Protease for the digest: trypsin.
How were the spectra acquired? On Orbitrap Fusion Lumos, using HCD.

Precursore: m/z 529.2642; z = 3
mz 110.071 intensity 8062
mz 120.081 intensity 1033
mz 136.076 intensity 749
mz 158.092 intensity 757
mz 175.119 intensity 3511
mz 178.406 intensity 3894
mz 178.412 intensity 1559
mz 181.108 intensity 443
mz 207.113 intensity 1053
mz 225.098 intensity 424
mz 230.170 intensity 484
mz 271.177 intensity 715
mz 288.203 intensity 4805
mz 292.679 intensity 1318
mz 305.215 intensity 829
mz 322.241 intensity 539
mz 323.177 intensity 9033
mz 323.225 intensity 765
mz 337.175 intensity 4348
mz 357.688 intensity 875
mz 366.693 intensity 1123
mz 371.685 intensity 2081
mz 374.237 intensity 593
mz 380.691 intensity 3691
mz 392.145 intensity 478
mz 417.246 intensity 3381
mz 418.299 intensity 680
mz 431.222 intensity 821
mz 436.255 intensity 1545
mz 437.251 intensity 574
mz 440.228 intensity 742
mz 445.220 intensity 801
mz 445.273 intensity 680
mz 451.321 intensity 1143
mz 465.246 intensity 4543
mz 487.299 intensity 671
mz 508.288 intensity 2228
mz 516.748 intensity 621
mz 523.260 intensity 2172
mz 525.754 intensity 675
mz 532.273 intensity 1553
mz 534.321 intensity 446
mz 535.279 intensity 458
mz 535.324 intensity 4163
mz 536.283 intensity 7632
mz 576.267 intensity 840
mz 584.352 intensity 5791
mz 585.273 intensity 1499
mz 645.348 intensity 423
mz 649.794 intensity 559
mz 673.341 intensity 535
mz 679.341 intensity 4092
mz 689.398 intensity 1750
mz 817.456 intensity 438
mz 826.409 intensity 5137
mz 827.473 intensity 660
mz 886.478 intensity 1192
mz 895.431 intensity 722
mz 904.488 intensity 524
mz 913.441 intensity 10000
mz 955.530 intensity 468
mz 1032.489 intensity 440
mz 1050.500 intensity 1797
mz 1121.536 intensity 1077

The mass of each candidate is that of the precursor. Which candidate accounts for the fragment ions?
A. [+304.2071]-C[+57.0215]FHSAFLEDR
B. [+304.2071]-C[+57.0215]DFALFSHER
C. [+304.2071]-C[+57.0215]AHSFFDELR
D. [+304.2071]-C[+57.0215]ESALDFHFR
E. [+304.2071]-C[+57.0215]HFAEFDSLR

C = [+304.2071]-C[+57.0215]AHSFFDELR. Matched b and y ions stand at 5 for A, 3 for B, 17 for C, 3 for D and 5 for E.

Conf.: high, 99%
Peak assignments: 110.071 Imm-H, 120.081 Imm-F, 158.092 y1-NH3+, 175.119 y1+, 225.098 internal HS, 271.177 y2-NH3+, 288.203 y2+, 305.215 tag ion, 337.175 b3++, 371.685 b4-H2O++, 380.691 b4++, 392.145 internal FDE, 417.246 y3+, 437.251 a1+, 445.220 b5-H2O++, 465.246 b1+, 508.288 a2+, 516.748 y8-H2O++, 523.260 prec-H2O+++, 525.754 y8++, 532.273 y4+, 536.283 b2+, 576.267 b7-H2O++, 585.273 b7++, 645.348 a3+, 649.794 b8++, 673.341 b3+, 679.341 y5+, 826.409 y6+, 895.431 y7-H2O+, 913.441 y7+, 1032.489 y8-H2O+, 1050.500 y8+, 1121.536 y9+